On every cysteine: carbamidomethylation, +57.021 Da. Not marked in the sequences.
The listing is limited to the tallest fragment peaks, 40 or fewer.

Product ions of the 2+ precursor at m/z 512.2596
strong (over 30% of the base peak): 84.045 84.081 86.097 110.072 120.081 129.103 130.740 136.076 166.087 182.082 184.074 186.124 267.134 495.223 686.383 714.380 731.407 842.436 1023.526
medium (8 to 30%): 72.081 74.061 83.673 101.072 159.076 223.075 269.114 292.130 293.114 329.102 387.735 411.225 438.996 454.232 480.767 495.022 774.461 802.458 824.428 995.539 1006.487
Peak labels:
182.082,y1
186.124,b2
714.380,b7
842.436,b8
292.130,y2-H2O
293.114,y2-NH3
824.428,b8-H2O
686.383,a7
84.045,Q-NH3 immonium
84.081,K-NH3 immonium
86.097,L/I immonium
101.072,Q immonium
136.076,Y immonium
Peptide candidates: {"GKKDDGLQY": "fairly confident, 90%"}
Modifications: none; Molecular formula: C44H70N12O16; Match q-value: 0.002; Order taken from the database: G1-K2, K3-L7

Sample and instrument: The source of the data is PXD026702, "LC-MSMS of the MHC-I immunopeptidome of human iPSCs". Sample organism: Homo sapiens. Enzyme: none (no digestion step). Analysis was carried out on Q Exactive HF.